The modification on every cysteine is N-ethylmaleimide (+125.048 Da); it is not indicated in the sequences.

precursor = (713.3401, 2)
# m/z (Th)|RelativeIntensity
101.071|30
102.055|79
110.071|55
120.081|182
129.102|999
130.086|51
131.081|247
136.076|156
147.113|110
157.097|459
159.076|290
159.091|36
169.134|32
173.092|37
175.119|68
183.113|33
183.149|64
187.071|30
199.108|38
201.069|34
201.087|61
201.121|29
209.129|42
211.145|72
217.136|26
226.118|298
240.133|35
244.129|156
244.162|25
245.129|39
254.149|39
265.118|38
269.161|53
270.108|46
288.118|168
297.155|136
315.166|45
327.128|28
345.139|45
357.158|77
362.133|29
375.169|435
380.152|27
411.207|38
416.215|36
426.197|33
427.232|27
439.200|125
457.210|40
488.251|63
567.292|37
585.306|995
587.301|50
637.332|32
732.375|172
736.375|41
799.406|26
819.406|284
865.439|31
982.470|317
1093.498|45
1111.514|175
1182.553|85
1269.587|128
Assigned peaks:
y1 147.113
y2 375.169
y3 488.251
y4 585.306
y5 732.375
y6 819.406
y7 982.470
y8 1111.514
y9 1182.553
y10 1269.587
b2 157.097
b3 244.129
b4 315.166
y1-17 130.086
y2-18 357.158
y4-18 567.292
y8-18 1093.498
b3-18 226.118
b4-18 297.155
b5-18 426.197
a2 129.102
int(SA-28) 131.081
int(SA) 159.076
int(AE-28) 173.092
int(PL-28) 183.149
int(AE) 201.087
int(PL) 211.145
int(FP) 245.129
int(SAE-18) 270.108
int(SAE) 288.118
int(PLC) 439.200
imm(E) 102.055
imm(F) 120.081
imm(Y) 136.076
Ranking:
* GVSAEYSFPLCK, 0.99
Elemental formula: C65H96N14O20S
Theoretical neutral mass: 1424.6646 Da
Error: +0.7 ppm
Protein match: Sorting and assembly machinery component 50 homolog (Samm50, Q6AXV4)
Location: 210-221

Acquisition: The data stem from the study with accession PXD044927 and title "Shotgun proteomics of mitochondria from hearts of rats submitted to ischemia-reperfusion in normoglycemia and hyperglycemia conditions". The sample was sourced from Rattus norvegicus. Sample conditions: material: cardiac mitochondria; treatment: ex vivo ischemia-reperfusion; medium: hyperglycemic Krebs-Henseleit buffer. Peptides were generated by digestion with trypsin. The data come from Q Exactive HF.